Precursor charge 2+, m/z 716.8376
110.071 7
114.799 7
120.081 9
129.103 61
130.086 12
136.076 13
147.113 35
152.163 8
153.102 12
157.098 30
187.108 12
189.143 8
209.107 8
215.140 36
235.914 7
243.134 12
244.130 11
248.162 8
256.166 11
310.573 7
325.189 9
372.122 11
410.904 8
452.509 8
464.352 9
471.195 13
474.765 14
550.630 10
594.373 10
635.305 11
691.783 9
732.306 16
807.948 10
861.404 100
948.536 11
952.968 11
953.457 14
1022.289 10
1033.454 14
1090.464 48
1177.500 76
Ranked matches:
#1 VGVSGGDPEDMEIK (high)
Modified residues: none
Calculated monoisotopic mass: 1431.6552 Da
Share of listed intensity explained: 65%
Protein match: Mannosyl-oligosaccharide 1,2-alpha-mannosidase IB (Man1a2, P39098)
Organism: Mus musculus
Measured neutral mass: 1431.661 Da
Labelled peaks:
129.103: a2
130.086: y1-NH3
147.113: y1
157.098: b2
187.108: int VS
215.140: int EI-CO
243.134: int EI
244.130: int GVS
256.166: b3
325.189: b4-H2O
635.305: y5
861.404: y7
1033.454: y9
1090.464: y10
1177.500: y11

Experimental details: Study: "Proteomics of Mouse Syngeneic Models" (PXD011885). This sample is of Mus musculus origin. Sample details: strain: MC38; tumor type: colorectal cancer; extract: membrane-enriched fraction. The peptides result from digestion with trypsin. Instrument: Q Exactive; fragmentation: HCD.